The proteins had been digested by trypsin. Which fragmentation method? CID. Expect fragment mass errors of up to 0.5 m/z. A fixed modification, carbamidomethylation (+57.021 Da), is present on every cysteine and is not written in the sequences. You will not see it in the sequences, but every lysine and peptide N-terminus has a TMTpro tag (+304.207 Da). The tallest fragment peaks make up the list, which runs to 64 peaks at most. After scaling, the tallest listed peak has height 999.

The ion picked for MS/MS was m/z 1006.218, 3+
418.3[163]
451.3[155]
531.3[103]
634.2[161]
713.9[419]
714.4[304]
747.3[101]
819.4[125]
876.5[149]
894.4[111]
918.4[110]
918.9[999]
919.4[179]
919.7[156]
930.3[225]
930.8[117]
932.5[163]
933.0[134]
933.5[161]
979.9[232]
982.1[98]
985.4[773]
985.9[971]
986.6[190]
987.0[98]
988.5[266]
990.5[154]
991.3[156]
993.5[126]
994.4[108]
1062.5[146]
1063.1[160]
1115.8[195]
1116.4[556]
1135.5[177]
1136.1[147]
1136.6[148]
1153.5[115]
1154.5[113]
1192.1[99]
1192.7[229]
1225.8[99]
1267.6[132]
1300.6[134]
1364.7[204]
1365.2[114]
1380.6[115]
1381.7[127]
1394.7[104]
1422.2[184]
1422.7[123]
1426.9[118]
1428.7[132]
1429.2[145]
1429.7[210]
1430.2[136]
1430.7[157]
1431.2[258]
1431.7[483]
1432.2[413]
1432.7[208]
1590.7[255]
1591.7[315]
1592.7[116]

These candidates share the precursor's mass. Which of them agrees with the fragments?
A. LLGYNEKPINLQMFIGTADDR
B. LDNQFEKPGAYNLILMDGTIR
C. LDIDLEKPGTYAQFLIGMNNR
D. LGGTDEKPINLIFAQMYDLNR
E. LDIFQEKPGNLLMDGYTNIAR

The answer is A. Matched b and y ions by option: 20 for A, 7 for B, 5 for C, 7 for D and 9 for E.

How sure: 0.99
Interpreted peaks:
  634.2 y6+
  747.3 y7+ +I
  894.4 y8+ +F
  1153.5 y10+ +QM
  1380.6 y12+ +NL
  1590.7 y14+ +PI
  1300.6 y20++
  418.3 b1+ +L
  531.3 b2+ +L
  1426.9 b7+
  713.9 b7++
  932.5 b11++
  1062.5 b13++ +QM
  1136.1 b14++ +F
  1192.7 b15++ +I
  1364.7 b19++
  1422.2 b20++ +D
  876.5 y8-H2O+ or b10++